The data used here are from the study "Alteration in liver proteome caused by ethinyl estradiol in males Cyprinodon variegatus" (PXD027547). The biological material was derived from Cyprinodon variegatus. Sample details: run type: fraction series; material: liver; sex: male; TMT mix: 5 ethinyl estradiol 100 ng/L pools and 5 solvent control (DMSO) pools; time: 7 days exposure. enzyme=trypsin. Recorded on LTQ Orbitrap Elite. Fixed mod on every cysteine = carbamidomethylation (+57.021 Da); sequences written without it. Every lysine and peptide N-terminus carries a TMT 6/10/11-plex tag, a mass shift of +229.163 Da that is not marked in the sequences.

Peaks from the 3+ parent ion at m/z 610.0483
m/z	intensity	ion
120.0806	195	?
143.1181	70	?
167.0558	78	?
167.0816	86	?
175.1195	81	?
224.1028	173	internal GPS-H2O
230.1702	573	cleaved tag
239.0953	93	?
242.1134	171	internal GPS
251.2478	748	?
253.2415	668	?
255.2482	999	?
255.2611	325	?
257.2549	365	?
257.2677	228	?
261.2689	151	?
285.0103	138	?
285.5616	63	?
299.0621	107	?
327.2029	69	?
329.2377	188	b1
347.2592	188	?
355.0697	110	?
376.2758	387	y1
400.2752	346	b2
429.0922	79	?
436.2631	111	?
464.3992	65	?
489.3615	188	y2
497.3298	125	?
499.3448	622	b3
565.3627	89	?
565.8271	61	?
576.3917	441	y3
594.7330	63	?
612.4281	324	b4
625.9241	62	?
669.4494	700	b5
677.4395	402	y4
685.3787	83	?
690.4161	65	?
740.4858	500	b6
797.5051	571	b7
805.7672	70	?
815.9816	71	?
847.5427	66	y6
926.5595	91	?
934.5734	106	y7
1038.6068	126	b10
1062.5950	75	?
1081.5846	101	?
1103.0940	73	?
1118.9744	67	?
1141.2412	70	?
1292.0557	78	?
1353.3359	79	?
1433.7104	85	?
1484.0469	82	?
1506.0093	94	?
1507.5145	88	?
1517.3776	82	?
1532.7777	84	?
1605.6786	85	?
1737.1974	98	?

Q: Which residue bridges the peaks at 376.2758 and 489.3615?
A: The spacing of 113.0857 matches leucine or isoleucine (L/I), whose residue mass is 113.0841.

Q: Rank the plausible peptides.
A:
  VAVIGAGPSGLTSIK - 99%

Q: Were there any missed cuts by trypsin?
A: None present.

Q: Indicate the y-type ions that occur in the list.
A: y1, y2, y3, y4, y6 and y7.

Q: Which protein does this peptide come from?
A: Flavin-containing monooxygenase (A0A3Q2DQ20), residues 5 to 19; it is shared, with other genes numbering 3.